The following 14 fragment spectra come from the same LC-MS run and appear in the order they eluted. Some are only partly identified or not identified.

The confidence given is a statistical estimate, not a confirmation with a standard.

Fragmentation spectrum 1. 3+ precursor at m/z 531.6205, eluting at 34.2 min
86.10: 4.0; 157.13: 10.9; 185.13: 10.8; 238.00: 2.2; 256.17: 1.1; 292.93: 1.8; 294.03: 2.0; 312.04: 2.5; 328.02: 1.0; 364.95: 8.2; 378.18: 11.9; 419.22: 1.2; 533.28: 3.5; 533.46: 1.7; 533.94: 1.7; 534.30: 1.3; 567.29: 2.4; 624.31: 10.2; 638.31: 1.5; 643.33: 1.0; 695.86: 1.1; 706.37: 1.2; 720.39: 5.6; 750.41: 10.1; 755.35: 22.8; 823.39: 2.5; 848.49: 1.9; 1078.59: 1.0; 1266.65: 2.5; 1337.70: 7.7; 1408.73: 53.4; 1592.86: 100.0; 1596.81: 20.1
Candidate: ALAATSTEKSTINTGK [0.90]
Formula: C66H117N19O26
Share of listed intensity explained: 64%
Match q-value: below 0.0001
Neutral mass: 1591.840 Da
Explained peaks: imm. L/I at 86.10 | a2 at 157.13 | b2 at 185.13 | b3 at 256.17 | y14-H2O²⁺ at 695.86 | y7 at 720.39 | y8 at 848.49 | y10 at 1078.59 | y12 at 1266.65 | y13 at 1337.70 | y14 at 1408.73 | precursor at 1592.86

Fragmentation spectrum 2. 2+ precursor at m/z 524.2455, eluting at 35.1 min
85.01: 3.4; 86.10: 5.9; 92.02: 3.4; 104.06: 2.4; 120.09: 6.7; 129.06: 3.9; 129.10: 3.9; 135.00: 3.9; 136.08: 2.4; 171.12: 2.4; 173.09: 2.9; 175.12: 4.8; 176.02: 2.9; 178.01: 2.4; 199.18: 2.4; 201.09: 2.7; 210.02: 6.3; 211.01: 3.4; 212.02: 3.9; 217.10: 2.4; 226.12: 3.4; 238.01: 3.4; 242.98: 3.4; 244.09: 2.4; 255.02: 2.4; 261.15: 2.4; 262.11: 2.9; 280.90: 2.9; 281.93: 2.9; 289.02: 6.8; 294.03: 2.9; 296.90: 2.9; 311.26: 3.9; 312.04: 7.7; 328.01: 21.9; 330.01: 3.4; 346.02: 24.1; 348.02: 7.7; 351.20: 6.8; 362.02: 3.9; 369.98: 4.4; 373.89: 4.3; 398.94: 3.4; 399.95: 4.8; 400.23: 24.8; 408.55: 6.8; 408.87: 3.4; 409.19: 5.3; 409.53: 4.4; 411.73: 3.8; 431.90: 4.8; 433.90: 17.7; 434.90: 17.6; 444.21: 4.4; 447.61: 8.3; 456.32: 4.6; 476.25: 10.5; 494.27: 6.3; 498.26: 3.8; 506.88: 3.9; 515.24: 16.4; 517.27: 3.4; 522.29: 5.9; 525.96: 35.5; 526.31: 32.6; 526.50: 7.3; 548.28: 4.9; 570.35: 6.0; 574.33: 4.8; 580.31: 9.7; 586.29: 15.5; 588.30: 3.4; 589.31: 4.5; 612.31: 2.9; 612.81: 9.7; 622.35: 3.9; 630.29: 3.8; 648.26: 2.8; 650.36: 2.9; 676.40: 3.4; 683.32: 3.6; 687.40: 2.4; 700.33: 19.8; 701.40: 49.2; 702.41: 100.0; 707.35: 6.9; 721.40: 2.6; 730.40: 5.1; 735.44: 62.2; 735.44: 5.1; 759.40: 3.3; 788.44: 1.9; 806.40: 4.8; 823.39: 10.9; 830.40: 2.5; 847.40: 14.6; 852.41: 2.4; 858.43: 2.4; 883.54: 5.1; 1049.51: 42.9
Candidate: EAFNADPQR [0.90]
Formula: C44H66N14O16
Share of listed intensity explained: 12%
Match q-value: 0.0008
Neutral mass: 1046.476 Da
Explained peaks: a2 at 173.09 | y1 at 175.12 | y3 at 400.23 | precursor-H2O²⁺ at 515.24 | y5 at 586.29 | b6 at 648.26 | y6 at 700.33 | y7 at 847.40

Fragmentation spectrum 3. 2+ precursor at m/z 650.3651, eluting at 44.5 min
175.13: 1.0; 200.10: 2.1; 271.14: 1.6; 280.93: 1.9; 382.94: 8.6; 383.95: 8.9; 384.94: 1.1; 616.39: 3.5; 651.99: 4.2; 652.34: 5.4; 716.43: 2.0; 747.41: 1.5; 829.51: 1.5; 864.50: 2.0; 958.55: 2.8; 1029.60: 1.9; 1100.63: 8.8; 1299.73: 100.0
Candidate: AQAAEIIEQAKK [0.90]
Formula: C56H98N16O19
Share of listed intensity explained: 76%
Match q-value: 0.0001
Neutral mass: 1298.716 Da
Explained peaks: b2 at 200.10 | b3 at 271.14 | y6 at 716.43 | y7 at 829.51 | y8 at 958.55 | y9 at 1029.60 | y10 at 1100.63 | precursor at 1299.73

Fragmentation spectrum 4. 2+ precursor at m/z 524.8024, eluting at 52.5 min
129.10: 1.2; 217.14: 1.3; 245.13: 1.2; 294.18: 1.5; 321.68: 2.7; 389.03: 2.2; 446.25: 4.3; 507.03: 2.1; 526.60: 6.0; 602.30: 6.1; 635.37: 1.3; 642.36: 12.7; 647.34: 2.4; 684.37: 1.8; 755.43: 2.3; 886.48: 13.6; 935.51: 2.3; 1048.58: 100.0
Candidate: LGDKVIEFK [0.90]
Formula: C49H81N11O14
Share of listed intensity explained: 5%
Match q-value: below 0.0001
Neutral mass: 1047.590 Da
Explained peaks: y1-H2O at 129.10 | y2 at 294.18 | y5 at 635.37 | b7 at 755.43 | y8 at 935.51

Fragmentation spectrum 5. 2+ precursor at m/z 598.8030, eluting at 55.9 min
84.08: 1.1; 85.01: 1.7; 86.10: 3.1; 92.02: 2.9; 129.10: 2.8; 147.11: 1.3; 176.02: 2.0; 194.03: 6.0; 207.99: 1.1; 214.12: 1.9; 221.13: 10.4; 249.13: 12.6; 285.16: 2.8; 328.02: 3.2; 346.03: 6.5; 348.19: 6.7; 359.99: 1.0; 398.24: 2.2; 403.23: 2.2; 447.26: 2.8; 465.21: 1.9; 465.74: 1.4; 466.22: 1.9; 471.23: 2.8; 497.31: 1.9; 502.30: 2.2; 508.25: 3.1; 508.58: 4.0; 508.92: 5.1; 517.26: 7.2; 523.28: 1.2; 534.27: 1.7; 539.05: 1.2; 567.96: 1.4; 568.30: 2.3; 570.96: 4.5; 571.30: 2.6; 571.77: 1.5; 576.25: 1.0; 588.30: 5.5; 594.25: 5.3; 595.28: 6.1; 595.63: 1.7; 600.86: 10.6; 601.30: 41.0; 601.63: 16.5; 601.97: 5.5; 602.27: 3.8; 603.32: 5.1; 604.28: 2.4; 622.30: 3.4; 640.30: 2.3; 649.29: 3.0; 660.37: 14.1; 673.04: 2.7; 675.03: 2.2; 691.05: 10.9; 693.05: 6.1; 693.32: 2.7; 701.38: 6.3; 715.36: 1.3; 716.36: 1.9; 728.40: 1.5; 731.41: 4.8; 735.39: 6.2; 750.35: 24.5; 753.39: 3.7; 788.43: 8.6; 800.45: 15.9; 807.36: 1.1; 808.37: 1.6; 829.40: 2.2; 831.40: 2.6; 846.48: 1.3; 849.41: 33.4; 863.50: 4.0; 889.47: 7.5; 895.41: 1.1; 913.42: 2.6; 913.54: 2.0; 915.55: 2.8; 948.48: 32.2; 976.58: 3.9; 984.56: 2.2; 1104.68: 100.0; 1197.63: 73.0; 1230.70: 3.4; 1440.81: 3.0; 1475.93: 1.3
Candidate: TFVVTDNC(+57.02)IK [0.99]
Formula: C52H85N13O17S
Share of listed intensity explained: 22%
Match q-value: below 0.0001
Neutral mass: 1195.591 Da
Explained peaks: imm. K-NH3 at 84.08 | imm. L/I at 86.10 | y1-H2O at 129.10 | y1 at 147.11 | a2 at 221.13 | b2 at 249.13 | b3 at 348.19 | b4 at 447.26 | y8-H2O²⁺ at 465.74 | y4 at 534.27 | y5 at 649.29 | y6 at 750.35 | y7-H2O at 831.40 | y7 at 849.41 | y8 at 948.48
Likely also present: VNAIVIAPADSK [z=2] - b2 at 214.12 | b3 at 285.16 | b4 at 398.24 | b5 at 497.31 | y5 at 517.26 | y6 at 588.30 | y7 at 701.38 | y8 at 800.45 | y9 at 913.54

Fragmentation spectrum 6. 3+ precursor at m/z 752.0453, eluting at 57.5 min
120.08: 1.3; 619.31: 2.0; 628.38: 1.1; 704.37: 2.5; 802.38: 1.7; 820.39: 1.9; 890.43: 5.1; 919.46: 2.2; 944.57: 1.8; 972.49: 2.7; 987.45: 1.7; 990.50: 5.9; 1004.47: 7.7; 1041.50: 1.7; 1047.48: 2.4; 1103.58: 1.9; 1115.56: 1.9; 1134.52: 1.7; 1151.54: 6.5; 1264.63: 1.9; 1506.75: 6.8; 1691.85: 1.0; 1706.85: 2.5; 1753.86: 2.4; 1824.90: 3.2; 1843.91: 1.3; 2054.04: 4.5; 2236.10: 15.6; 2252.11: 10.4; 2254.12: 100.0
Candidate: EAPLHASNVAIFNGETNKADR [0.99]
Formula: C96H152N30O33
Share of listed intensity explained: 76%
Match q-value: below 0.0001
Neutral mass: 2253.114 Da
Explained peaks: imm. F at 120.08 | b6 at 619.31 | y6 at 704.37 | b8-H2O at 802.38 | b8 at 820.39 | y8 at 890.43 | b9 at 919.46 | b10-H2O at 972.49 | y9-NH3 at 987.45 | b10 at 990.50 | y9 at 1004.47 | b11 at 1103.58 | y10-NH3 at 1134.52 | y10 at 1151.54 | y11 at 1264.63 | y16 at 1706.85 | y17 at 1843.91 | y19 at 2054.04 | precursor at 2254.12

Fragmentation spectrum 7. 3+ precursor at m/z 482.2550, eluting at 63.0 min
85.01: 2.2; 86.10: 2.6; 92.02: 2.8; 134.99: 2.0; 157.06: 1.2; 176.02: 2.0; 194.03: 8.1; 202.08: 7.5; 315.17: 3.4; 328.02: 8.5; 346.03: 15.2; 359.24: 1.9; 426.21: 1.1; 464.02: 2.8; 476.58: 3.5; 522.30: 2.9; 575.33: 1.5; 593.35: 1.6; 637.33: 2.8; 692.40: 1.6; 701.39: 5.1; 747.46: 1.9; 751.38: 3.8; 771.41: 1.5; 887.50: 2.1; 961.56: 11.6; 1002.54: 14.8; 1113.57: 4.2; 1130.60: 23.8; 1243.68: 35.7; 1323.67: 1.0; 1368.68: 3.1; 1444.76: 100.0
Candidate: SNLQDVADRLASR [0.90]
Formula: C58H101N21O22
Share of listed intensity explained: 71%
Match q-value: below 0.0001
Neutral mass: 1443.743 Da
Explained peaks: imm. L/I at 86.10 | b2 at 202.08 | b3 at 315.17 | b4-NH3 at 426.21 | precursor-NH3³⁺ at 476.58 | y7-NH3 at 771.41 | y8 at 887.50 | y9 at 1002.54 | y10-NH3 at 1113.57 | y10 at 1130.60 | y11 at 1243.68 | precursor at 1444.76
Likely also present: GVHVVTVNDYLAR [z=3] - y3 at 359.24 | y4 at 522.30 | y5 at 637.33 | y6 at 751.38

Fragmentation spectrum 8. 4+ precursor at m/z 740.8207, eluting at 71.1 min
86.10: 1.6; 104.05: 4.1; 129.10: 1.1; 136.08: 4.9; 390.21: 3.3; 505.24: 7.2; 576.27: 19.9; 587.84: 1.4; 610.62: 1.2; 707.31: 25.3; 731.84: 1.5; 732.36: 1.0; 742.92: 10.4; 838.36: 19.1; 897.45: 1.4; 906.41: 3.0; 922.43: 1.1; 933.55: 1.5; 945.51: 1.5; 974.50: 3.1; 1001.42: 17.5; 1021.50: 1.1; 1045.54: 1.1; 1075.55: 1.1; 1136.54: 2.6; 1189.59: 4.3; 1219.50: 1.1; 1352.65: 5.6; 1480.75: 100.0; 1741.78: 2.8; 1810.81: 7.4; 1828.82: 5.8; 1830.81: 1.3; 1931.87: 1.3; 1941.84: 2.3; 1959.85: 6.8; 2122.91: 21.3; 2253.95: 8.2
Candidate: VIDRHGDEVDQESFNSMYMMADSGAR [0.90]
Formula: C121H186N36O45S3
Share of listed intensity explained: 55%
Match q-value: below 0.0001
Neutral mass: 2959.254 Da
Explained peaks: imm. L/I at 86.10 | imm. M at 104.05 | imm. Y at 136.08 | y4 at 390.21 | y5 at 505.24 | y6 at 576.27 | y7 at 707.31 | b13-H2O²⁺ at 731.84 | y8 at 838.36 | b16-NH3²⁺ at 906.41 | b8 at 922.43 | y9 at 1001.42 | b9 at 1021.50 | b10 at 1136.54 | y11 at 1219.50 | b15 at 1741.78 | b16-H2O at 1810.81 | b16 at 1828.82 | a17 at 1931.87 | b17-H2O at 1941.84 | b17 at 1959.85 | b18 at 2122.91 | b19 at 2253.95

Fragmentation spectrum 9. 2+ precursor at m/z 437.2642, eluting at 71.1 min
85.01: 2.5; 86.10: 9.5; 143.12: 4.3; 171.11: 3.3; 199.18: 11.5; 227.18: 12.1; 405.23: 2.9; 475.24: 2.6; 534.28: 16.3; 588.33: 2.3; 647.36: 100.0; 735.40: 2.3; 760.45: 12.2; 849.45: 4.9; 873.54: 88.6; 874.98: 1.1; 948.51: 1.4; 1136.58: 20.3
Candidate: LLLEVMR [0.99]
Formula: C39H72N10O10S
Share of listed intensity explained: 55%
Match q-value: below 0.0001
Neutral mass: 872.514 Da
Explained peaks: imm. L/I at 86.10 | a2 at 199.18 | b2 at 227.18 | y3 at 405.23 | y4 at 534.28 | y5 at 647.36 | y6 at 760.45

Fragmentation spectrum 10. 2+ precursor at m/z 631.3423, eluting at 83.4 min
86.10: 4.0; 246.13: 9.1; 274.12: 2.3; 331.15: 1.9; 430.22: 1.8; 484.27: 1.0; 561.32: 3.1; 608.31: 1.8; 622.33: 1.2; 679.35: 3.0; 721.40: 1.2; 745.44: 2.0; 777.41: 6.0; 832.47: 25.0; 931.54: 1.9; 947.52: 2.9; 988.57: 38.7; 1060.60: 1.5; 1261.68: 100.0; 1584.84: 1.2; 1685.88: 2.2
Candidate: C(+57.02)IGVSLAMIAAR [0.90]
Formula: C53H96N16O15S2
Share of listed intensity explained: 90%
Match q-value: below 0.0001
Neutral mass: 1260.670 Da
Explained peaks: imm. L/I at 86.10 | a2 at 246.13 | b2 at 274.12 | b3 at 331.15 | b4 at 430.22 | y5 at 561.32 | precursor-H2O²⁺ at 622.33 | y7 at 745.44 | y8 at 832.47 | y9 at 931.54 | y10 at 988.57 | precursor at 1261.68

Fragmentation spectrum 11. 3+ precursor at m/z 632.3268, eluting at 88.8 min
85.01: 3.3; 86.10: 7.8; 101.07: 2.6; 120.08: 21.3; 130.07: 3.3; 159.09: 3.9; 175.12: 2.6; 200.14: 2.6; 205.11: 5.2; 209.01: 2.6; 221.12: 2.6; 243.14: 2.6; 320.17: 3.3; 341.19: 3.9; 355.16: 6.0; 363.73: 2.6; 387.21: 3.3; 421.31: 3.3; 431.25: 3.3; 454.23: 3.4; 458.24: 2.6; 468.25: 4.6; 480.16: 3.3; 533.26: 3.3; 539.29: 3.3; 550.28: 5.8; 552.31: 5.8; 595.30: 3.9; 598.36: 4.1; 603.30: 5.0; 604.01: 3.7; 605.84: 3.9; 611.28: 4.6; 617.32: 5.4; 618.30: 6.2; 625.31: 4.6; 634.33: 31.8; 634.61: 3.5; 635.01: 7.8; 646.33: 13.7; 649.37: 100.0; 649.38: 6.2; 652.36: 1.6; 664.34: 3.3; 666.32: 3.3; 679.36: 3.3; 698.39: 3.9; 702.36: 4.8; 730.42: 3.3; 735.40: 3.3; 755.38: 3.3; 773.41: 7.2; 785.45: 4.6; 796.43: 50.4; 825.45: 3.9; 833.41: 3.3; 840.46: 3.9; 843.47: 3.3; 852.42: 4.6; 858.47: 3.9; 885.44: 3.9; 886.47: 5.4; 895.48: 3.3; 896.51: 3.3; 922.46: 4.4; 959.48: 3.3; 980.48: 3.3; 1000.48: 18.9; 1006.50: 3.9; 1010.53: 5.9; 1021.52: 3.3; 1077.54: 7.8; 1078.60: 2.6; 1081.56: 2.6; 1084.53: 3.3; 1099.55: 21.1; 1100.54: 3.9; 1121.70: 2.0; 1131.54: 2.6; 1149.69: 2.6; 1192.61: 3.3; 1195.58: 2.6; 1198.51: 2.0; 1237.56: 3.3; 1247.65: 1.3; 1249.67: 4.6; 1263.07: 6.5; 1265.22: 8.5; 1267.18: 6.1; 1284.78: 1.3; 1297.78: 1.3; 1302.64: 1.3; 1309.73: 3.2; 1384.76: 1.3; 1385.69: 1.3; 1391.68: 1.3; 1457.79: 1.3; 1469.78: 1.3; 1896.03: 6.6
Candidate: SVQAM(+15.99)LPAADVFPYTIR [0.99]
Formula: C86H135N21O25S
Share of listed intensity explained: 44%
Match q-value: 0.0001
Neutral mass: 1893.959 Da
Explained peaks: imm. L/I at 86.10 | imm. Q at 101.07 | imm. F at 120.08 | y1 at 175.12 | y4 at 552.31 | b6 at 646.33 | y5 at 649.37 | y13²⁺ at 755.38 | y6 at 796.43 | b9 at 885.44 | y16-H2O²⁺ at 895.48 | b10 at 1000.48 | y8 at 1010.53 | y9 at 1081.56 | b11 at 1099.55 | y11 at 1249.67

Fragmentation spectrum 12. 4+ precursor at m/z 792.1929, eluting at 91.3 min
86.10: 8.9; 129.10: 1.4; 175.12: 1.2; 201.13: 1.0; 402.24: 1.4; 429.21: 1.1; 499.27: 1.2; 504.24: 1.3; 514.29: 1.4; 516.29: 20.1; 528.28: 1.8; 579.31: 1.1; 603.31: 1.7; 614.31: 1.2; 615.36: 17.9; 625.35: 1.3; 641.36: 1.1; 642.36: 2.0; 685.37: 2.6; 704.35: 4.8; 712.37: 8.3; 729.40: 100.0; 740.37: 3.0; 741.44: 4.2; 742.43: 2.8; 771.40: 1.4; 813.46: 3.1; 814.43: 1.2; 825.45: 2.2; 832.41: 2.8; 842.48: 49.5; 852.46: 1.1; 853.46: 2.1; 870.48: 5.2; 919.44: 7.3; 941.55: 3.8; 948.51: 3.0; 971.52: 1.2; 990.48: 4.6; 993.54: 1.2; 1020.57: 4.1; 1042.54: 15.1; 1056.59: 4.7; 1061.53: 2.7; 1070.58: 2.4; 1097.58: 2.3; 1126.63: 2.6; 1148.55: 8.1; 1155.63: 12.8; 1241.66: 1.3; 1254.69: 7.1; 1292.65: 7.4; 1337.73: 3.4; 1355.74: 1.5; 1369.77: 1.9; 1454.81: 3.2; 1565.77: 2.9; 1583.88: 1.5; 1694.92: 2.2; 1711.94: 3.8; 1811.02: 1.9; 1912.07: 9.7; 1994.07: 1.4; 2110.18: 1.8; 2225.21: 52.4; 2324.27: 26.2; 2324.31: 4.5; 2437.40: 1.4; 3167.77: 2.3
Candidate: LSELAKVEGDIVTVQTLKDANVINVNVQR [0.99]
Formula: C137H237N39O46
Share of listed intensity explained: 82%
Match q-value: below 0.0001
Neutral mass: 3164.742 Da
Explained peaks: imm. L/I at 86.10 | y1 at 175.12 | b2 at 201.13 | y3 at 402.24 | int KDAN at 429.21 | y4-NH3 at 499.27 | b5 at 514.29 | y4 at 516.29 | y5 at 615.36 | b6-NH3 at 625.35 | b18³⁺ at 642.36 | y12²⁺ at 685.37 | y6-NH3 at 712.37 | y6 at 729.40 | b7 at 741.44 | y7-NH3 at 825.45 | y7 at 842.48 | b8-NH3 at 853.46 | b8 at 870.48 | y8 at 941.55 | b19²⁺ at 1020.57 | b10 at 1042.54 | y10 at 1126.63 | b11 at 1155.63 | y11 at 1241.66 | b12 at 1254.69 | b13-H2O at 1337.73 | b13 at 1355.74 | y12 at 1369.77 | b14 at 1454.81 | y14 at 1583.88 | y15-NH3 at 1694.92 | y15 at 1711.94 | y16 at 1811.02 | y17 at 1912.07 | y18-NH3 at 1994.07 | b21 at 2225.21 | b22 at 2324.27 | b23 at 2437.40

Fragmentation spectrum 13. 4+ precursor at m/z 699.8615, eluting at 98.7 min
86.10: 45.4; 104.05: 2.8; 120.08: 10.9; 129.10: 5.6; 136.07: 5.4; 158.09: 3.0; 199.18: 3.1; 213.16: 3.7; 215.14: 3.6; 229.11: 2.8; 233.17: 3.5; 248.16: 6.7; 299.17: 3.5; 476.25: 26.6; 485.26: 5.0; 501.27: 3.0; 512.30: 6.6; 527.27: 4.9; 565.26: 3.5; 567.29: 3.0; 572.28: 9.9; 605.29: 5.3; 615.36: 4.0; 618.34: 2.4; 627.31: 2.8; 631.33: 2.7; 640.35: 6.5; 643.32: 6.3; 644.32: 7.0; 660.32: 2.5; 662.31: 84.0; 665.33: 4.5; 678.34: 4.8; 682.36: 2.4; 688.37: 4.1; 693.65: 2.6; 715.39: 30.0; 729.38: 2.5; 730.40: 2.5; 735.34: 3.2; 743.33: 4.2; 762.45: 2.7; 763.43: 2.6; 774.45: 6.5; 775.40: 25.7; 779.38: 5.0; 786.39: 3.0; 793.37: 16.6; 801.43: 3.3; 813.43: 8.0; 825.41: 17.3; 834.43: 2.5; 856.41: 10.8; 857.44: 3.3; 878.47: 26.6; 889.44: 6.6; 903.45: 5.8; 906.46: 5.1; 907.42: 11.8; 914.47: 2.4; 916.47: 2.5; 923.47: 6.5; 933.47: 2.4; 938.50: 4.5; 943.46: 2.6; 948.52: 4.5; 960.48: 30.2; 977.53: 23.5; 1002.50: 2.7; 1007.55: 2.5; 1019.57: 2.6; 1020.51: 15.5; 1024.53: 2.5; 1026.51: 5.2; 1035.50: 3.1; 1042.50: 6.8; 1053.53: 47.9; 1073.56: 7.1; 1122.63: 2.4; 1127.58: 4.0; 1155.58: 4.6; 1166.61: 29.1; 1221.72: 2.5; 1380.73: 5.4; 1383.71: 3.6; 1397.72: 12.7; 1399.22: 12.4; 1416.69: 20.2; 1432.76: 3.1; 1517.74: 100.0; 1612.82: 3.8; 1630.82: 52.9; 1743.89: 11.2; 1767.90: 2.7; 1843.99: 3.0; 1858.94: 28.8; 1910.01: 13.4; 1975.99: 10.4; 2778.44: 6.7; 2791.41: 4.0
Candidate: FLKEGSYLDLLTSTTTHNIWPMTK [0.90]
Formula: C128H198N30O38S
Share of listed intensity explained: 46%
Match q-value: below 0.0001
Neutral mass: 2795.417 Da
Explained peaks: imm. L/I at 86.10 | imm. M at 104.05 | imm. F at 120.08 | y1-H2O at 129.10 | imm. Y at 136.07 | int LT at 215.14 | a2 at 233.17 | y2 at 248.16 | y4 at 476.25 | b4-NH3 at 501.27 | b9²⁺ at 527.27 | b11²⁺ at 640.35 | y5-H2O at 644.32 | y11²⁺ at 665.33 | b12-NH3²⁺ at 682.36 | b7 at 825.41 | b8 at 938.50 | b18-H2O²⁺ at 1002.50 | y8 at 1026.51 | b9-H2O at 1035.50 | b9 at 1053.53 | y9 at 1127.58 | b10 at 1166.61 | b12 at 1380.73 | y12 at 1416.69 | y13 at 1517.74 | y14-H2O at 1612.82 | y14 at 1630.82 | y15 at 1743.89 | y16 at 1858.94

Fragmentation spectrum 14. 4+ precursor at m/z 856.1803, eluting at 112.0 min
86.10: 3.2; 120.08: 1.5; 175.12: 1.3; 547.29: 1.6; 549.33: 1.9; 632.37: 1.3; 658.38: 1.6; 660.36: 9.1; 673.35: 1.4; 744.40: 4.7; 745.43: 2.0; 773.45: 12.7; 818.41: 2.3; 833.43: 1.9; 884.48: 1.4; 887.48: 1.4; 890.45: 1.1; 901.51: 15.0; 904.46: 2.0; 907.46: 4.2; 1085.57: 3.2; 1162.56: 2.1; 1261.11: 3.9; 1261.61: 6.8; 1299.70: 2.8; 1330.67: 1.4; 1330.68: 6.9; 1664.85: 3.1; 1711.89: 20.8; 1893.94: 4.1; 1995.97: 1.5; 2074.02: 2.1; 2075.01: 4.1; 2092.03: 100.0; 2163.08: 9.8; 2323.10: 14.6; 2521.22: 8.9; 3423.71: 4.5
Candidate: GKDVFIIQPTC(+57.02)APTNDNLMELVVMADAFRR [0.65]; GKDVFLIQPTC(+57.02)APTNDNLMELVVMADAFRR [0.25]
Leucine and isoleucine cannot be told apart here.
Neutral mass: 3420.692 Da
Explained peaks for the first candidate: imm. L/I at 86.10 | imm. F at 120.08 | y1 at 175.12 | b5 at 547.29 | y4 at 549.33 | a6 at 632.37 | b6 at 660.36 | b7 at 773.45 | b8-NH3 at 884.48 | y15²⁺ at 890.45 | b8 at 901.51 | y22²⁺ at 1261.11 | y22²⁺ isotope at 1261.61 | b12 at 1330.68 | y14 at 1664.85 | y16 at 1893.94 | y18-H2O at 2074.02 | y18-NH3 at 2075.01 | y18 at 2092.03 | y19 at 2163.08 | y20 at 2323.10 | y22 at 2521.22

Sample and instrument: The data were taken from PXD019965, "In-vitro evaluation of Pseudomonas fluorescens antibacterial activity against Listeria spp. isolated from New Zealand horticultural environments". The sample was taken from Pseudomonas fluorescens. Conditions of this sample: material: cells; medium: BHI broth; time: 24 h growth; extract: whole-cell lysate, tryptic digest. The enzyme used for digestion was trypsin. Analysis was carried out on TripleTOF 6600.